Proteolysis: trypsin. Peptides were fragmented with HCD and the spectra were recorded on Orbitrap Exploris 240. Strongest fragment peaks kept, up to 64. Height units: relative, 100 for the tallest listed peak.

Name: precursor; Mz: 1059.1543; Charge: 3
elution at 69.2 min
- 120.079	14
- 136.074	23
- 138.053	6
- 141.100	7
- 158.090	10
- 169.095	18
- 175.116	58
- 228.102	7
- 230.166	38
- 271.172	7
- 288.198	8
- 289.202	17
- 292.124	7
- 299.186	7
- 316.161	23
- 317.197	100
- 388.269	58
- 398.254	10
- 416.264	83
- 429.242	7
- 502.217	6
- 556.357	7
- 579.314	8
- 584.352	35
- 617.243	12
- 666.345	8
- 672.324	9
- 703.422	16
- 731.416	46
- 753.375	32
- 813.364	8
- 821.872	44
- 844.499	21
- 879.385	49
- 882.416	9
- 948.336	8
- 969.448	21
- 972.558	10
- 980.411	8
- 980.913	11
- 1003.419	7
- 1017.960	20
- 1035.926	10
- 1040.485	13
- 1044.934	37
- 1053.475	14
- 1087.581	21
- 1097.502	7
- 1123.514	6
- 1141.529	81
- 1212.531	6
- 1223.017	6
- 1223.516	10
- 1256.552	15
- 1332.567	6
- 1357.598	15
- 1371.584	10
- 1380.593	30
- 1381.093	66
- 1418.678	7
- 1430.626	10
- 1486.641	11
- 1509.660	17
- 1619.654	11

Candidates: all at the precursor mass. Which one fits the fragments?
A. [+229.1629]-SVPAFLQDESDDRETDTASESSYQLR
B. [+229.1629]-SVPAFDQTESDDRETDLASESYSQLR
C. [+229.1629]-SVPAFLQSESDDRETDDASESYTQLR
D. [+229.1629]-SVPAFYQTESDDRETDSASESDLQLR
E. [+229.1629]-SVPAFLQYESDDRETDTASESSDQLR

A ([+229.1629]-SVPAFLQDESDDRETDTASESSYQLR). Tally of matched b and y ions: 27 for A, 13 for B, 10 for C, 8 for D and 10 for E.

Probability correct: 0.99
Ion assignments:
- imm F, 120.079
- imm Y, 136.074
- internal PA-28, 141.100
- y(1)-17, 158.090
- internal PA, 169.095
- y(1), 175.116
- whole tag, 230.166
- y(2)-17, 271.172
- y(2), 288.198
- a(1), 289.202
- internal YQ, 292.124
- internal PAF, 316.161
- b(1), 317.197
- a(2), 388.269
- b(2)-18, 398.254
- b(2), 416.264
- internal PAFL, 429.242
- internal DRET, 502.217
- a(4), 556.357
- y(4), 579.314
- b(4), 584.352
- y(5), 666.345
- internal PAFLQD, 672.324
- a(5), 703.422
- b(5), 731.416
- y(6), 753.375
- y(14)-17^2+, 813.364
- y(14)^2+, 821.872
- b(6), 844.499
- y(15)^2+, 879.385
- y(7), 882.416
- y(8), 969.448
- b(7), 972.558
- y(17)^2+, 980.411
- y(17)^2+ M+1, 980.913
- b(16)^2+, 1017.960
- y(18)-18^2+, 1035.926
- y(9), 1040.485
- y(18)^2+, 1044.934
- precursor-17^3+, 1053.475
- b(8), 1087.581
- y(10)-18, 1123.514
- y(10), 1141.529
- y(21)^2+, 1223.017
- y(21)^2+ M+1, 1223.516
- y(11), 1256.552
- y(12), 1357.598
- y(24)-18^2+, 1371.584
- b(23)^2+, 1380.593
- b(23)^2+ M+1, 1381.093
- b(11), 1418.678
- y(13), 1486.641